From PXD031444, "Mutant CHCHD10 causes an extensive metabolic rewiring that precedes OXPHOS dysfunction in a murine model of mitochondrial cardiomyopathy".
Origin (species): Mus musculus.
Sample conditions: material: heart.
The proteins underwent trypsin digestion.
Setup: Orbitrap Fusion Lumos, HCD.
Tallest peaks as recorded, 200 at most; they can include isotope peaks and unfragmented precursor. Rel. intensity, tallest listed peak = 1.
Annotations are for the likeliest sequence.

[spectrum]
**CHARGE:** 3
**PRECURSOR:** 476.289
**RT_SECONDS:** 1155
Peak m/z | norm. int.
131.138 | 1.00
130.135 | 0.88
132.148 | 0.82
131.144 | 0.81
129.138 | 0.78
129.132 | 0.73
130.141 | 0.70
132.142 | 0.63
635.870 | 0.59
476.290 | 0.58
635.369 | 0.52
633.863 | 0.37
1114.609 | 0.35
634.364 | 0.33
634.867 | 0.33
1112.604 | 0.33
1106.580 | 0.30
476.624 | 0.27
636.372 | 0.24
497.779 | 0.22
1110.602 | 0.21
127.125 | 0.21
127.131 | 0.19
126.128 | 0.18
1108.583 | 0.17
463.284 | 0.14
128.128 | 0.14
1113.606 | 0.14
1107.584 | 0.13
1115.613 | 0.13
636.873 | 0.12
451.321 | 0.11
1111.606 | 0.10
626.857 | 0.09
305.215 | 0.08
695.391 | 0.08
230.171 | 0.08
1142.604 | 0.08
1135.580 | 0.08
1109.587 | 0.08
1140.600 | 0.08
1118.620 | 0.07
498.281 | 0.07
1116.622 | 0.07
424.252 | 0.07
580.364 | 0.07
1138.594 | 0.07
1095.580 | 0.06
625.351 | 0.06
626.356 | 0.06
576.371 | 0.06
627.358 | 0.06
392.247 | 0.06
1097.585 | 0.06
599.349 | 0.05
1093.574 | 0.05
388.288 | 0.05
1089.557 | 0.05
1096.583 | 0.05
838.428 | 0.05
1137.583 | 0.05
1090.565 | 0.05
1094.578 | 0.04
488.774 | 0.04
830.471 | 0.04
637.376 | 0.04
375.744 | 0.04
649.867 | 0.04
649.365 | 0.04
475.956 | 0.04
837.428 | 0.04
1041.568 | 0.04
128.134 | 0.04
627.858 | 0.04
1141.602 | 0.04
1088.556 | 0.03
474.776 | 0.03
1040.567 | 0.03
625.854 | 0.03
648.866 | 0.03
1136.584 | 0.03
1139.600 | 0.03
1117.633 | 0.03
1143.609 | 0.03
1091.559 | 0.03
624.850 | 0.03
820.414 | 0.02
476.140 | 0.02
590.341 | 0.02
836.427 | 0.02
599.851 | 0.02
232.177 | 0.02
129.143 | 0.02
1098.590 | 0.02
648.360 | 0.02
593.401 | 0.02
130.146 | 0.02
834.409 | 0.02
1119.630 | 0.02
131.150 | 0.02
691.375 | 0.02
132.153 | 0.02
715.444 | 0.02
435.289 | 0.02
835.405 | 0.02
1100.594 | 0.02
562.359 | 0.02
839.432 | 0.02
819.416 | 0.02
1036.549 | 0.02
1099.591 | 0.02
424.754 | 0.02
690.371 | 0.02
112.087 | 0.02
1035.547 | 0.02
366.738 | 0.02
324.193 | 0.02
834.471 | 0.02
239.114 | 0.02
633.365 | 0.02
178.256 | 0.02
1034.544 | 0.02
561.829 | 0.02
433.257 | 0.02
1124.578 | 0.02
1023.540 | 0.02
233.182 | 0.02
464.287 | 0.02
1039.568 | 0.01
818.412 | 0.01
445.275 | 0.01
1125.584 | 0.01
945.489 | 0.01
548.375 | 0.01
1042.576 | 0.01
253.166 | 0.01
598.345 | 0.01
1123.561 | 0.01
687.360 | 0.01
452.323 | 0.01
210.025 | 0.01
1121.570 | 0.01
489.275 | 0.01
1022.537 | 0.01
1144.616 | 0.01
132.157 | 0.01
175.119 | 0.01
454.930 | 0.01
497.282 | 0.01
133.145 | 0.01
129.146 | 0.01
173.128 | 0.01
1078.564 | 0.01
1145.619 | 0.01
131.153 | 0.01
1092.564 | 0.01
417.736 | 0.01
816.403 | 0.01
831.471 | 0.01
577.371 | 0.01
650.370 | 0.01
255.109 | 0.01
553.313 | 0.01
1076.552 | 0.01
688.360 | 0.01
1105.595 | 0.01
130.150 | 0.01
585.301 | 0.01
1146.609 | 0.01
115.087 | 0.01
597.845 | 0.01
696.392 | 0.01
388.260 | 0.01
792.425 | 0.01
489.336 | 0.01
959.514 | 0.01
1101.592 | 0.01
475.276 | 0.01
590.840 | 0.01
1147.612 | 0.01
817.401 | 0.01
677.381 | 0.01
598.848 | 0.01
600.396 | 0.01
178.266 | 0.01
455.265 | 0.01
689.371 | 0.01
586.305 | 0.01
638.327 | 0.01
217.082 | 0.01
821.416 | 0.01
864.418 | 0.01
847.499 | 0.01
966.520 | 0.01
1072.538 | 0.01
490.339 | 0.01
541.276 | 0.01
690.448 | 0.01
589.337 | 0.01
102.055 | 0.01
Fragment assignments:
451.321  y1 +K[+304.2071]
580.364  y2 +E
695.391  y3 +D
392.247  b1 +[+304.2071]-S
463.284  b2 +A
576.371  b3 +L
366.738  b4(2+) +R
847.499  b5 +D
424.252  b5(2+)
488.774  b6(2+) +E
562.359  y2-H2O
677.381  y3-H2O
834.471  y4-NH3
417.736  y4-NH3(2+)
445.275  b2-H2O
715.444  b4-NH3
830.471  b5-NH3
959.514  b6-NH3
435.289  a2
548.375  a3
476.290  p(3+)
102.055  Imm-E
112.087  Imm-R-NH3
305.215  tag ion
126.128  reporter ion
127.125  reporter ion
127.131  reporter ion
128.128  reporter ion
128.134  reporter ion
129.132  reporter ion
129.138  reporter ion
129.143  reporter ion
130.135  reporter ion
130.141  reporter ion
130.146  reporter ion
131.138  reporter ion
131.144  reporter ion
131.150  reporter ion
132.142  reporter ion
132.148  reporter ion
132.153  reporter ion
133.145  reporter ion
424.754  b5(2+) 13C
452.323  y1 13C
464.287  b2 13C
476.624  p(3+) 13C
489.275  b6(2+) 13C
577.371  b3 13C
696.392  y3 13C
831.471  b5-NH3 13C
Candidate sequences:
1) [+304.2071]-SALRDEK[+304.2071] | highly likely, 90%
Modifications: a TMTpro tag on the N-terminus and a TMTpro tag on K7
Molecular formula: C49[13C]14H109N13[15N]4O19
Explained intensity: 53%
Backbone bonds with an ion: 6 of 6
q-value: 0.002
Source protein: Acyl-coenzyme A thioesterase 2, mitochondrial (Acot2, Q9QYR9)
Protein's organism: Mus musculus
Observed mass: 1425.845 Da